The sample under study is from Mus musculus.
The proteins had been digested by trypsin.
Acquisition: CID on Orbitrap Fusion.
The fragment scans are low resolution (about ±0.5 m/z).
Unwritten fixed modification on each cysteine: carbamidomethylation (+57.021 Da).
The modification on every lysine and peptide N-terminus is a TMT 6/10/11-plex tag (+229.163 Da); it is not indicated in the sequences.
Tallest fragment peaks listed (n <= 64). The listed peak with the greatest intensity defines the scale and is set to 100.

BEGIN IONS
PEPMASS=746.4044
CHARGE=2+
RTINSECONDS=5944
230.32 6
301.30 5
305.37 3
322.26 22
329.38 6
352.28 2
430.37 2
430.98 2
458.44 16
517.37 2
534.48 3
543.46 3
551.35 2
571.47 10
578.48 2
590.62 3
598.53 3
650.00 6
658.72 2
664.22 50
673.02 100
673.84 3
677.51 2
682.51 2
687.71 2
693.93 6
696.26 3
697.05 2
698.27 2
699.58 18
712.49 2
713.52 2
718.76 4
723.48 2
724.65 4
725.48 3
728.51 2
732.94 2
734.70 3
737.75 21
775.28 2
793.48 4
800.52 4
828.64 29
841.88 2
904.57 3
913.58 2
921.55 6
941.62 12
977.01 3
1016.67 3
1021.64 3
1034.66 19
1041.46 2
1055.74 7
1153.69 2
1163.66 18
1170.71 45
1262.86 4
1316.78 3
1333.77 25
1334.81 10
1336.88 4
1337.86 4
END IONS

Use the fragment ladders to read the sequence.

The 2+ precursor at m/z 746.4044 corresponds to a neutral mass of 1490.794 Da.

y ladder, read from the C-terminal end, beginning with water plus a proton (19.018):
y2 322.26: +303.24 = a gap consistent with F + R, or M(+15.99) + R
y4 551.35: +229.09 = a gap consistent with D + N, or Q + T
y6 793.48: +242.13 = a gap consistent with E + L/I, or N + Q
y7 921.55: +128.07 = Q
y8 1034.66: +113.11 = L/I
y9 1163.66: +129.00 = E
Between the last y ion and the whole peptide (MH+): 328.14 = V with the terminal +229.16

For the b series, read from the N-terminus and start from a proton (1.007):
b1 329.38: +328.37 = V with the terminal +229.16
b2 458.44: +129.06 = E
b3 571.47: +113.03 = L/I
b4 699.58: +128.11 = Q
b5 828.64: +129.06 = E
b6 941.62: +112.98 = L/I
b7 1055.74: +114.12 = N
b8 1170.71: +114.97 = D
From the last b ion up to MH+ less water: 303.08 = a gap consistent with F + R, or M(+15.99) + R

Together the steps give VELQELND<303.24>, with each open stretch written as its mass. Each L may be isoleucine.

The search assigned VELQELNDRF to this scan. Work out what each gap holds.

303.24 = RF (calculated 303.170)
Its calculated mass is 1490.793 Da, and the precursor gives 1490.794.

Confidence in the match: almost certain, 99%
Peak annotations: 664.22 b9++ or y5, 1170.71 b8, 828.64 b5, 322.26 y2, 737.75 precursor-H2O++, 1034.66 y8, 1163.66 y9, 699.58 b4, 458.44 b2, 941.62 b6, 571.47 b3, 1055.74 b7, 329.38 b1, 921.55 y7, 301.30 a1, 793.48 y6, 800.52 a5, 543.46 a3, 904.57 y7-NH3, 1016.67 y8-H2O, 551.35 y4, 682.51 b4-NH3, 430.37 a2, 1153.69 b8-NH3